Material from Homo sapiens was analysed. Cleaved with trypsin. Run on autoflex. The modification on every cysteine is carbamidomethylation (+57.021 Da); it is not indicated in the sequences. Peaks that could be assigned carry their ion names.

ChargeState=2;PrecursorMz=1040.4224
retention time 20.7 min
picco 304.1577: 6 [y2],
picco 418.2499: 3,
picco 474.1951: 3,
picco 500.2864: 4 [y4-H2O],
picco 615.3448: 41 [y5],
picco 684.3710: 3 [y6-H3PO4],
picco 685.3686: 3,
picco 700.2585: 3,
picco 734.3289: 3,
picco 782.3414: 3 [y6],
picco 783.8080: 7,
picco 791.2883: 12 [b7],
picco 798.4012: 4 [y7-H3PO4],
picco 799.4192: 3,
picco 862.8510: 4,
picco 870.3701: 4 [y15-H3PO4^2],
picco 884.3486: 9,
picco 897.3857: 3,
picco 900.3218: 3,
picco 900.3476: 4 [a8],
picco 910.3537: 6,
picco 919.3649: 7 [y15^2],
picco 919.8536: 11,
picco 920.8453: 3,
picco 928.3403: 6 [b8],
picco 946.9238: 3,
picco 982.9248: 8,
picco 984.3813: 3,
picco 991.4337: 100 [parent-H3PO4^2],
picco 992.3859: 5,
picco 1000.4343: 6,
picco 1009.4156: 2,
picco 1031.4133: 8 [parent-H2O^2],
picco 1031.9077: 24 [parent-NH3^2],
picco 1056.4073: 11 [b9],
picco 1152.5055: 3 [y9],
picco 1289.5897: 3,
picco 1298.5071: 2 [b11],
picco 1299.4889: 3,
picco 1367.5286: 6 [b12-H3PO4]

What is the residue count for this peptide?
17 residues in total.

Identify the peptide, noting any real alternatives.
1. LEASDCDHQQNS(ph)PTLER	secure

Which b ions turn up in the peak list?
b7, b8, b9 and b11.

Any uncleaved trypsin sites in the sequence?
No.

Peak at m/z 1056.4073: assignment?
For m/z 1056.4073, the assignment is b9: the first 9 residues (LEASDCDHQ), charge 1+.

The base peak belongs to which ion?
m/z 991.4337 is assigned as parent-H3PO4^2, that is, the whole peptide after loss of phosphoric acid.